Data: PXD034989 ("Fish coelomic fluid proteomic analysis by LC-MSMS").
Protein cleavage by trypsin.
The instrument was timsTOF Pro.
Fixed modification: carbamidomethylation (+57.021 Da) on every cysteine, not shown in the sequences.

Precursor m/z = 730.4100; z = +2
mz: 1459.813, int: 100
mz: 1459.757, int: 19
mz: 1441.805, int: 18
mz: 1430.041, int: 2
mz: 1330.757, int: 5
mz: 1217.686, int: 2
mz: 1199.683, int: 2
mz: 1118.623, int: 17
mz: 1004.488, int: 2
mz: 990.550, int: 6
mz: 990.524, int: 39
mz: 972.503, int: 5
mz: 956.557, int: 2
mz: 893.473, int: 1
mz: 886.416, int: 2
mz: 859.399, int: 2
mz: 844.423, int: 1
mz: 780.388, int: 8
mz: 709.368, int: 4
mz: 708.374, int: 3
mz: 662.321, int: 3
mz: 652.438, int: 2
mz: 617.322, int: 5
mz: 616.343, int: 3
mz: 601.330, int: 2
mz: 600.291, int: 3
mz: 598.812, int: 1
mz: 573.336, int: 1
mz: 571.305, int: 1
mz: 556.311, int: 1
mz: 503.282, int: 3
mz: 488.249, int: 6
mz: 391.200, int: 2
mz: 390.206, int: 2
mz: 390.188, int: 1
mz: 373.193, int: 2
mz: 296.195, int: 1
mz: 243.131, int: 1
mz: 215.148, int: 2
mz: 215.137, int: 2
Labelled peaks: y4 = 503.282; y5 +N = 617.322; y6 +Y = 780.388; y7 +L = 893.473; y8 +P = 990.524; y9 +K = 1118.623; y10 +V = 1217.686; y11 +L = 1330.757; b2 +EL = 243.131; y5-NH3 = 600.291; y8-H2O = 972.503; y10-H2O = 1199.683; a2 = 215.137; precursor = 1459.813; LYN internal = 391.200; PLYN internal = 488.249; PLYNI internal = 601.330
Shortlist:
  ELVKPLYNIQDK (confidence 99%)
Elemental formula: C67H110N16O20 | Error: -1.9 ppm | Share of listed intensity explained: 71% | Observed mass: 1458.805 Da | Order taken from the database: I9-K12